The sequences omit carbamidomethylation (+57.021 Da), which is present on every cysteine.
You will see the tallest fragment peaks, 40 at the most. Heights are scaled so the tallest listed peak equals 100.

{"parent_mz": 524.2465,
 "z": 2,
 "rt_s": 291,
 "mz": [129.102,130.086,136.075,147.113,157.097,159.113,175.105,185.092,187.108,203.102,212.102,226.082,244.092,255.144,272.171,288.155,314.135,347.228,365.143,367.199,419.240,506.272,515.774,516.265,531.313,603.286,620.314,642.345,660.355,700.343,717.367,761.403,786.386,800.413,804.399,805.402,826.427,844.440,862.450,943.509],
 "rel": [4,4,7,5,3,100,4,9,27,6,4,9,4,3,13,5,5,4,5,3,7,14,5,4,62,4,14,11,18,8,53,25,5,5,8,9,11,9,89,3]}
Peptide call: ENSPNSFPR
How sure: firm, 99%
Formula: C44H66N14O16 | Precursor error: +0.3 ppm | Share of listed intensity explained: 24% | Bonds covered: 6 of 8
Labelled peaks: 226.082 = b2-H2O; 244.092 = b2; 255.144 = y2-NH3; 272.171 = y2; 419.240 = y3; 506.272 = y4; 603.286 = y5-NH3; 620.314 = y5; 700.343 = y6-NH3; 717.367 = y6; 786.386 = y7-H2O; 804.399 = y7

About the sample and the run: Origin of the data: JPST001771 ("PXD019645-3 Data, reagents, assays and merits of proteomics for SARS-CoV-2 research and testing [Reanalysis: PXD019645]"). Recorded for this sample: material: cells. The digest was prepared with trypsin. The mass spectrometer used for acquisition was Orbitrap Fusion Lumos.